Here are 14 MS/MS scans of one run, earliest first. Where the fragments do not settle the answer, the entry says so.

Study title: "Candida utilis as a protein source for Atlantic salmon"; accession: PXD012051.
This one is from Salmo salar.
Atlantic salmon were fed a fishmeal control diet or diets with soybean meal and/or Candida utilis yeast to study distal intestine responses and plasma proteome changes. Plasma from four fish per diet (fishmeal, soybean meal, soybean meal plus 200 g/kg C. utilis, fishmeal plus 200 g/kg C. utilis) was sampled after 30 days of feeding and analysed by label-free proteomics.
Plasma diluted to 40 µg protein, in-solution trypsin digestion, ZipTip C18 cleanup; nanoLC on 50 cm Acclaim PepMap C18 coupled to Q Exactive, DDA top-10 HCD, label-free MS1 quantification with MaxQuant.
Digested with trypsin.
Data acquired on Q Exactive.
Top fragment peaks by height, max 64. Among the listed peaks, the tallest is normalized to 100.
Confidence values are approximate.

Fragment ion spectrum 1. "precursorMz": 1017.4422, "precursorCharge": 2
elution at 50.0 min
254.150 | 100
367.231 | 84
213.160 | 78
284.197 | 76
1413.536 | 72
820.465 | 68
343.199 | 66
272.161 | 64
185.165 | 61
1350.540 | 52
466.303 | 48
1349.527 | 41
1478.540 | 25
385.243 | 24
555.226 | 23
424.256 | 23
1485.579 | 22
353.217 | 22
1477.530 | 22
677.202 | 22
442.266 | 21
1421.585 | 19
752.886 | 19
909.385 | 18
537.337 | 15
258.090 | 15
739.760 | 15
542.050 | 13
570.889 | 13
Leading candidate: IVATTAPC[+57.0215]C[+57.0215]SGDMITC[+57.0215]M[+15.9949]K isolated at M+2 (60%); alternatively other (40%)
Observed mass: 2032.870 Da (M+2 peak)
Fragment matches:
- int. VAT-H2O, 254.150
- b4-H2O, 367.231
- b2, 213.160
- b3, 284.197
- int. VAT, 272.161
- a2, 185.165
- b4, 385.243
- y4, 555.226
- int. PC[+57.0215]C[+57.0215]SGD, 677.202

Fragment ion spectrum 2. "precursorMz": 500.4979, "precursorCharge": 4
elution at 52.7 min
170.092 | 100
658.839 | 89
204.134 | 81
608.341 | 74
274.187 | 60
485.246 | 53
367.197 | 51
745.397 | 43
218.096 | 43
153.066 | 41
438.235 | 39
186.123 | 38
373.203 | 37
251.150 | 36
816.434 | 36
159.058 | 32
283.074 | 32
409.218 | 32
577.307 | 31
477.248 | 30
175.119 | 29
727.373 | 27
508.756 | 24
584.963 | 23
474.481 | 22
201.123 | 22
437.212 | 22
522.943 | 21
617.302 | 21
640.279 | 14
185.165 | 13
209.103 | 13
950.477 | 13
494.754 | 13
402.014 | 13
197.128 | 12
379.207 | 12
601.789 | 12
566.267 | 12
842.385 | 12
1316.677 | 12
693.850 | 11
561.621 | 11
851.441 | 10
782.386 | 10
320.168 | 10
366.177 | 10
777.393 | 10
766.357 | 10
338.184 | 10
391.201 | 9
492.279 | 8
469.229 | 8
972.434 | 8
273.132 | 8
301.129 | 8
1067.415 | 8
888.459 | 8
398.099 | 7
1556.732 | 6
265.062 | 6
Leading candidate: NMADLHYSLHAHGIAYGK isolated at M+1 (98%)
Elemental formula: C89H132N26O25S | Observed mass: 1997.962 Da (M+1 peak)
Fragment matches:
- y12(2+), 658.839
- y2, 204.134
- y6, 608.341
- y13(3+), 485.246
- y3, 367.197
- y7, 745.397
- a2, 218.096
- y4, 438.235
- y2-H2O, 186.123
- y7(2+), 373.203
- int. LH, 251.150
- y8, 816.434
- int. SLHA, 409.218
- y11(2+), 577.307
- y9(2+), 477.248
- y13(2+), 727.373
- y16(3+), 584.963
- int. SL, 201.123
- int. ADLH, 437.212
- y14(3+), 522.943
- int. HA, 209.103
- int. AHGI, 379.207
- y12, 1316.677
- int. SLH-H2O, 320.168
- int. DLH, 366.177
- int. SLH, 338.184
- int. HY-CO, 273.132
- int. HY, 301.129

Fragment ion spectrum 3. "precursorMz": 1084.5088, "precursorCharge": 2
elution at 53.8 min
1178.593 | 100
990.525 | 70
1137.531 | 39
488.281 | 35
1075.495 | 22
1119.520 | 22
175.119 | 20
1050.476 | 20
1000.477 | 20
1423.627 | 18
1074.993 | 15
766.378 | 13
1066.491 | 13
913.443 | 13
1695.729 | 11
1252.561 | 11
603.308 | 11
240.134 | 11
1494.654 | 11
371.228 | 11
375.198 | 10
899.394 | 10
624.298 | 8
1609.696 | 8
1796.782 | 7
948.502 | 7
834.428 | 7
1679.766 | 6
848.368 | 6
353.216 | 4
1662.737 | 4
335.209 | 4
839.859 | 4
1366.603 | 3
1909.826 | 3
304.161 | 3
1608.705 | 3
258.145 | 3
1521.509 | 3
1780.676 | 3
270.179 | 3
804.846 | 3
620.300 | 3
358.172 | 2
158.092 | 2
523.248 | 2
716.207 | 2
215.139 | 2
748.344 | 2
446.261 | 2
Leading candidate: EKLTSNAGNDHSFYDLAER isolated at M+1 (99%)
Elemental formula: C92H139N27O34 | Observed mass: 2167.003 Da (M+1 peak)
Fragment matches:
- y9, 1137.531
- y4, 488.281
- prec-NH3(2+), 1075.495
- y9-H2O, 1119.520
- y1, 175.119
- y8, 1000.477
- y12, 1423.627
- prec-H2O(2+), 1074.993
- y6, 766.378
- y7, 913.443
- y15, 1695.729
- y10, 1252.561
- y5, 603.308
- b2-H2O, 240.134
- y13, 1494.654
- b3, 371.228
- y3, 375.198
- y14 M+1, 1609.696
- y16, 1796.782
- y15(2+), 848.368
- b3-H2O, 353.216
- y15-NH3(2+), 839.859
- y11, 1366.603
- y2, 304.161
- y14, 1608.705
- b2, 258.145
- y14(2+), 804.846
- y3-NH3, 358.172
- y1-NH3, 158.092
- int. LT, 215.139

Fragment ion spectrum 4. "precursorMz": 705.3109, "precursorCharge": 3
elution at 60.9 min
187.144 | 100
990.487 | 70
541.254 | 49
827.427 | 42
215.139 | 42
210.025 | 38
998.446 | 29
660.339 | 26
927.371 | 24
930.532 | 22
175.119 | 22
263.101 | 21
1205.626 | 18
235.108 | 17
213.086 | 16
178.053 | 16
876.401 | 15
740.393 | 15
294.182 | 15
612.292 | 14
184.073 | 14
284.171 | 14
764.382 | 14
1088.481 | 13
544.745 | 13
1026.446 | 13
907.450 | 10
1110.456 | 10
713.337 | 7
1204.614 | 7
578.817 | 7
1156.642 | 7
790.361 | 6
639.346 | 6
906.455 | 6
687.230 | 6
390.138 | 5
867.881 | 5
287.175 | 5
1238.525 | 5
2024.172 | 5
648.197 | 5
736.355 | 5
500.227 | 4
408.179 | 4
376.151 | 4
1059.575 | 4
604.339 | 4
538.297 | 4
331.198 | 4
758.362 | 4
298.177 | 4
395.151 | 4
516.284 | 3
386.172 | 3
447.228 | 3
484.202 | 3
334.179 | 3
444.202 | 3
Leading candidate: FDVETQQGVPDYTAPC[+57.0215]HK with a sodium ion in place of a proton (+21.982 Da) (unlocalised) (90%)
Observed mass: 2112.911 Da
Fragment matches:
- y4, 541.254
- a9, 998.446
- b8, 927.371
- b2, 263.101
- a2, 235.108
- y7, 876.401
- y5, 612.292
- y2, 284.171
- y9, 1088.481
- y9(2+), 544.745
- b9, 1026.446
- y6, 713.337
- y15-H2O(2+), 867.881
- b11, 1238.525
- int. PDY, 376.151
- int. PC[+57.0215]H, 395.151
- a3, 334.179
- y3, 444.202

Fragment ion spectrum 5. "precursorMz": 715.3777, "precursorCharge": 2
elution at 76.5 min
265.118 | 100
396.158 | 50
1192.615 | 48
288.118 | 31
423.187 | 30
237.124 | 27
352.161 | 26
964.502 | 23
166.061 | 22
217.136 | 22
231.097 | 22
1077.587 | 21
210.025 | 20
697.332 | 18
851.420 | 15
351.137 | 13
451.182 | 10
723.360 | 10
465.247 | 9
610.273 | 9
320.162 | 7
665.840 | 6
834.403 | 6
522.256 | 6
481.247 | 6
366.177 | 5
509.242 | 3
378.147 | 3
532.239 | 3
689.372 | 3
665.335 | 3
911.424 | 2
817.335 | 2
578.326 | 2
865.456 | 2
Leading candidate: VHDLLQLC[+57.0215]FQR isolated at M+1 (99%)
Elemental formula: C63H101N19O17S | Observed mass: 1428.741 Da (M+1 peak)
Fragment matches:
- y9, 1192.615
- b3, 352.161
- y7, 964.502
- y8, 1077.587
- y6, 851.420
- y5, 723.360
- b4, 465.247
- y4, 610.273
- y10(2+) M+1, 665.840
- b8-H2O(2+), 481.247
- int. HDL, 366.177
- y10(2+), 665.335
- b5, 578.326

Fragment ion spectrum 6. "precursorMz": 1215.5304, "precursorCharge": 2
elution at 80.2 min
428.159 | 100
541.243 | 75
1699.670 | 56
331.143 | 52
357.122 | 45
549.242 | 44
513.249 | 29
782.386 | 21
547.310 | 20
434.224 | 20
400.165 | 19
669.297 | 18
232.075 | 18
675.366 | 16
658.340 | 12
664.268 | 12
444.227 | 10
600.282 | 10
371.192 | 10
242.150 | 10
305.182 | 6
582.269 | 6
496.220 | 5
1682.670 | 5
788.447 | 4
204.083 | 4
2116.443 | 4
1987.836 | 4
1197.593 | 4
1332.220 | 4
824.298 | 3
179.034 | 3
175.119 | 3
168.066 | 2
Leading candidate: C[+57.0215]AVISSIPGGNSSTFQC[+57.0215]N[+0.9840]GMEGR (90%)
Elemental formula: C97H156N30O37S3 | Observed mass: 2429.046 Da
Fragment matches:
- y16, 1699.670
- b3, 331.143
- y5, 549.242
- b5-H2O, 513.249
- b2, 232.075
- y6, 664.268
- b4, 444.227
- b6-H2O, 600.282
- y16-NH3, 1682.670
- a2, 204.083
- y7, 824.298
- y1, 175.119

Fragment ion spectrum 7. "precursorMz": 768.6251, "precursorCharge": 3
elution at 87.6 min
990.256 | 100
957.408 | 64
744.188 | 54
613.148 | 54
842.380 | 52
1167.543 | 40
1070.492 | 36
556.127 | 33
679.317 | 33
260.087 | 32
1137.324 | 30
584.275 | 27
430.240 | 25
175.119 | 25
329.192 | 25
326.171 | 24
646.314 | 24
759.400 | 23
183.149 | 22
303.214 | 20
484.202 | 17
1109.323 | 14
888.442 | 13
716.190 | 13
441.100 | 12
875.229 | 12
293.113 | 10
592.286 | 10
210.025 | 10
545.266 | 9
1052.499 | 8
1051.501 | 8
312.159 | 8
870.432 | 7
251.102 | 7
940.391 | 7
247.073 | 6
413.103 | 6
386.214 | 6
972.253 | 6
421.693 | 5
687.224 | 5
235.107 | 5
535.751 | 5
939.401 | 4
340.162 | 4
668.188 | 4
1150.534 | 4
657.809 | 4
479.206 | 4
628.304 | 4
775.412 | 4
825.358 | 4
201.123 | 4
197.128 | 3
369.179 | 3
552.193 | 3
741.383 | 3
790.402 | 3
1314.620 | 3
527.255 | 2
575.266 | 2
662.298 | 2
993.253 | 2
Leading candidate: C[+39.9949]C[+57.0215]HDGMMDFPLDYSC[+57.0215]EKR (75%); alternatively other (25%)
Observed mass: 2302.853 Da
Fragment matches:
- b8, 990.256
- y7, 957.408
- b6, 744.188
- b5, 613.148
- y6, 842.380
- y9, 1167.543
- y8, 1070.492
- b4, 556.127
- y5, 679.317
- b9, 1137.324
- y9(2+), 584.275
- y1, 175.119
- int. PLD, 326.171
- y2, 303.214
- a9, 1109.323
- a6, 716.190
- b3, 441.100
- b7, 875.229
- y4, 592.286
- int. YS, 251.102
- int. MD, 247.073
- a3, 413.103
- b8-H2O, 972.253
- y6(2+), 421.693
- y8(2+), 535.751
- y7-H2O, 939.401
- y5(2+), 340.162
- y10(2+), 657.809
- y7(2+), 479.206
- y6-NH3, 825.358
- y10, 1314.620
- y5-NH3, 662.298

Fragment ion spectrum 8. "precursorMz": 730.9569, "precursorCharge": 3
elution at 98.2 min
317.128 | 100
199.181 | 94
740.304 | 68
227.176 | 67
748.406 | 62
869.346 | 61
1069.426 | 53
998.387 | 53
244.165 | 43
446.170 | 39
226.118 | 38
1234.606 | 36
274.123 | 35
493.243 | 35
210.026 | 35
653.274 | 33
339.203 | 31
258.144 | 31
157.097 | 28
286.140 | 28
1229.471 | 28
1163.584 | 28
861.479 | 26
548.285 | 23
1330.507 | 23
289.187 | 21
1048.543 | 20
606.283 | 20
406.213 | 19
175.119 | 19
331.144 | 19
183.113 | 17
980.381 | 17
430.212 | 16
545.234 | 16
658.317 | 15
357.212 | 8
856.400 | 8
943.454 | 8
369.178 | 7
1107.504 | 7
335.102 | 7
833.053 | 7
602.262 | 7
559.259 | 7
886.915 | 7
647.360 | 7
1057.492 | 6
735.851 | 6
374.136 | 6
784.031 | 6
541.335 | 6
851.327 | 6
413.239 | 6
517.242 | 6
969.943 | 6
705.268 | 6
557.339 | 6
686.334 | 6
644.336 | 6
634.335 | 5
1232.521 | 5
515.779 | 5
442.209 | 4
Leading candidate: [+43.0058]-LC[+57.0215]LGDVC[+57.0215]TC[+57.0215]AEESC[+57.0215]SMQK (85%); alternatively other (15%)
Elemental formula: C83H139N25O34S5 | Observed mass: 2189.849 Da
Fragment matches:
- b2, 317.128
- y6, 740.304
- y7, 869.346
- y9, 1069.426
- y8, 998.387
- int. C[+57.0215]LGD, 446.170
- y4, 493.243
- y5, 653.274
- y2-NH3, 258.144
- b1, 157.097
- int. LGD, 286.140
- y10, 1229.471
- y11, 1330.507
- y3, 406.213
- int. C[+57.0215]LG, 331.144
- y8-H2O, 980.381
- b3, 430.212
- int. SC[+57.0215]S, 335.102
- b5, 602.262

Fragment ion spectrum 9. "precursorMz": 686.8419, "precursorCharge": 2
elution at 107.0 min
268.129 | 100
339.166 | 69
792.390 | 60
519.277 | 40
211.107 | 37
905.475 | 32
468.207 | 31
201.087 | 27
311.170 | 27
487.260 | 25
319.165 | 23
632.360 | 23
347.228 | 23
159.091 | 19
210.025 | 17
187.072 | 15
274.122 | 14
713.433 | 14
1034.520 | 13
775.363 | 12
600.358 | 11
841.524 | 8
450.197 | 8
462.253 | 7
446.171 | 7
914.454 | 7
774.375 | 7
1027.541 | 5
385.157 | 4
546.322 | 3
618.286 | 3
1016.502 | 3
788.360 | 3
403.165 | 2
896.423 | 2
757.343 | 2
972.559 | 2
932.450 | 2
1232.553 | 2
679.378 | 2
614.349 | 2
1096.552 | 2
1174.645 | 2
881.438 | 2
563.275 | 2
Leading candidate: LN[-17.0265]GAEIC[+57.0215]IGDSLK (75%); alternatively other (25%)
Observed mass: 1371.669 Da
Fragment matches:
- b3, 268.129
- b4, 339.166
- y7, 792.390
- y5, 519.277
- b2, 211.107
- y8, 905.475
- b5, 468.207
- int. AE, 201.087
- a4, 311.170
- y6, 632.360
- y3, 347.228
- int. IC[+57.0215], 274.122
- y9, 1034.520
- y7-NH3, 775.363
- b5-H2O, 450.197
- y4, 462.253
- int. C[+57.0215]IGD, 446.171
- y7-H2O, 774.375
- y9-H2O, 1016.502
- int. EIC[+57.0215], 403.165
- y6-H2O, 614.349
- b6-H2O, 563.275

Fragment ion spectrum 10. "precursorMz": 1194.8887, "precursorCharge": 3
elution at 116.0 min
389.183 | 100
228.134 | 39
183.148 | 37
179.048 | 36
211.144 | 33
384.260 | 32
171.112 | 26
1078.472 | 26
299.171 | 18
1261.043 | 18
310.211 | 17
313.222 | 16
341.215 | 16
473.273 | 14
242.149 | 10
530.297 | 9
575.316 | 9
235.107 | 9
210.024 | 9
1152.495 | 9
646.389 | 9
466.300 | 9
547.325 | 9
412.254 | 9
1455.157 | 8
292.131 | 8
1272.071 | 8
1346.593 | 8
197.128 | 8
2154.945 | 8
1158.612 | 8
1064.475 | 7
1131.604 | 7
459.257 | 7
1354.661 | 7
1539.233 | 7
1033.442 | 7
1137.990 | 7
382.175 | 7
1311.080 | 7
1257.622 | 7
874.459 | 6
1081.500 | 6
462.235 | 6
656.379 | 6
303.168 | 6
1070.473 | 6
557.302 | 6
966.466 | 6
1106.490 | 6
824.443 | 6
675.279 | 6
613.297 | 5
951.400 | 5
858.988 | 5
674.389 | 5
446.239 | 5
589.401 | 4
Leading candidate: GLGLAYVFAFPNYSHC[+57.0215]ESVDKDHVINC[+57.0215]VPIC[+57.0215] isolated at M+1 (65%); alternatively GLGLAYVFAFPN[+0.9840]YSHC[+57.0215]ESVDKDHVINC[+57.0215]VPIC[+57.0215] (25%); alternatively other (10%)
Observed mass: 3581.644 Da (M+1 peak)
Fragment matches (best match):
- y3, 389.183
- b3, 228.134
- y1, 179.048
- a5, 384.260
- b2, 171.112
- int. VPI, 310.211
- a4, 313.222
- b4, 341.215
- int. GLA, 242.149
- b6, 575.316
- a7, 646.389
- a6, 547.325
- b5, 412.254
- y2, 292.131
- y11, 1354.661
- b7-H2O, 656.379
- b6-H2O, 557.302
- b7, 674.389

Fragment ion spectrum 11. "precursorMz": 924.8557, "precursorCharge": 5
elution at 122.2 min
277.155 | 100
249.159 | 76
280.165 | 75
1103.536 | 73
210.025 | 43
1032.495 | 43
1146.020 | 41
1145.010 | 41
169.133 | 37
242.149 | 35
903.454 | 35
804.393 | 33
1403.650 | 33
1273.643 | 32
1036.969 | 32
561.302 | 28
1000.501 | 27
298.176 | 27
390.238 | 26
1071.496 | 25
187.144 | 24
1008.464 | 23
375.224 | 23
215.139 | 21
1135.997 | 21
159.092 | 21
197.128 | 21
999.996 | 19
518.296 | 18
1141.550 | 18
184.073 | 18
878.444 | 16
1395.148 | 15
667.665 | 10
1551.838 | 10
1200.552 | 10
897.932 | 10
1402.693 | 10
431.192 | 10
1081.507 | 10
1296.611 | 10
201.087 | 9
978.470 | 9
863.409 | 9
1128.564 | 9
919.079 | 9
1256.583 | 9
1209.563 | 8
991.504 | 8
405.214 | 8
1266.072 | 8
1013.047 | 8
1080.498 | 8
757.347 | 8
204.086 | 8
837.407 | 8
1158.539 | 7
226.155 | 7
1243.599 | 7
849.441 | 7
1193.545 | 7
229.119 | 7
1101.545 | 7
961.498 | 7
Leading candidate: LYLQPGFEPKPEFVHQSQDAYDSEPVTLEGLAEVNEWVEK isolated at M+2 (90%)
Elemental formula: C211H309N49O68 | Observed mass: 4619.242 Da (M+2 peak)
Fragment matches:
- b2, 277.155
- a2, 249.159
- int. PVT-H2O, 280.165
- y9, 1103.536
- y8, 1032.495
- int. PV-CO, 169.133
- int. LQ, 242.149
- y7, 903.454
- y6, 804.393
- b24(2+), 1403.650
- y11, 1273.643
- y4, 561.302
- int. PVT, 298.176
- b3, 390.238
- int. TL-CO, 187.144
- y3, 375.224
- int. TL, 215.139
- immonium W, 159.092
- int. PV, 197.128
- b4, 518.296
- b24-NH3(2+), 1395.148
- y12, 1402.693
- int. PGFE, 431.192
- int. AE, 201.087
- int. YLQ, 405.214
- int. PK, 226.155
- y15-H2O(2+), 849.441
- int. EV, 229.119

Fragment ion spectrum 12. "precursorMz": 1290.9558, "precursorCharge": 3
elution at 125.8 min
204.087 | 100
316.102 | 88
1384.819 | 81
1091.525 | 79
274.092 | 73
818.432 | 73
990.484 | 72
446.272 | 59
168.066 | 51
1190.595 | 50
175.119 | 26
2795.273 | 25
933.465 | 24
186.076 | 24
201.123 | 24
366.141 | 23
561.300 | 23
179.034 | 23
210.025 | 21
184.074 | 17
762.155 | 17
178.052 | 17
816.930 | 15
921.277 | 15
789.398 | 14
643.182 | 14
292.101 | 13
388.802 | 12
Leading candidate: IEASSPLGLQTSLYYSAM[+15.9949]SESTSEEVTGDGSLDGTIR isolated at M+3 (55%); alternatively other (45%)
Observed mass: 3869.846 Da (M+3 peak)
Fragment matches:
- y11, 1091.525
- y8, 818.432
- y10, 990.484
- y4, 446.272
- y12, 1190.595
- y1, 175.119
- y9, 933.465
- y5, 561.300

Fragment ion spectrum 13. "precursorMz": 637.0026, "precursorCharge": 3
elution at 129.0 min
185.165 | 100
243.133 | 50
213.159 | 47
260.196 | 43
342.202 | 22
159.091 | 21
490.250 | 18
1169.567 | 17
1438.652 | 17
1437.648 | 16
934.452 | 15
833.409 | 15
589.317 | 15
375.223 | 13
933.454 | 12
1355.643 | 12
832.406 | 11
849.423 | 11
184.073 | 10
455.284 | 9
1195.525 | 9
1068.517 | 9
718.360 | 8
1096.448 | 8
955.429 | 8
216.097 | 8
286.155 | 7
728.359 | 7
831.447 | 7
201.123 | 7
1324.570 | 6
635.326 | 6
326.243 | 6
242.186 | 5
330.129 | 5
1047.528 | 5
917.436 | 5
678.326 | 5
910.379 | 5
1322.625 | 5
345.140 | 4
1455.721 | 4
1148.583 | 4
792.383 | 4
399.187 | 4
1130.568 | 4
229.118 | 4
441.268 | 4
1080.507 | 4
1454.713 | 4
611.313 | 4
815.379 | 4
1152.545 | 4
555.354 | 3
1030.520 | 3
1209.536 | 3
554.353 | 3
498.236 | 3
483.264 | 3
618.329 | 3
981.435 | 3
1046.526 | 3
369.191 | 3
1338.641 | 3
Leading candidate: unknown
Observed mass: 1907.986 Da

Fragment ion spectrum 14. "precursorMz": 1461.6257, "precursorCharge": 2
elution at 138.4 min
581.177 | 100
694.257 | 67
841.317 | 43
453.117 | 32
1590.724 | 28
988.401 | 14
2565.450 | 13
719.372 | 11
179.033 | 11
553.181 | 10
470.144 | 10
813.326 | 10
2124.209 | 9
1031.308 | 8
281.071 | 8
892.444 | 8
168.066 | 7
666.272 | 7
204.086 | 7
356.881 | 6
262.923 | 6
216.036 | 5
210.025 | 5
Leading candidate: C[+39.9949]HGDQLFFMNVGPC[+57.0215]DEDVVSLDWAK (40%); alternatively other (60%)
Observed mass: 2921.237 Da
Fragment matches:
- b5, 581.177
- b6, 694.257
- b7, 841.317
- b4, 453.117
- y14, 1590.724
- b8, 988.401
- y6, 719.372
- a5, 553.181
- b2, 281.071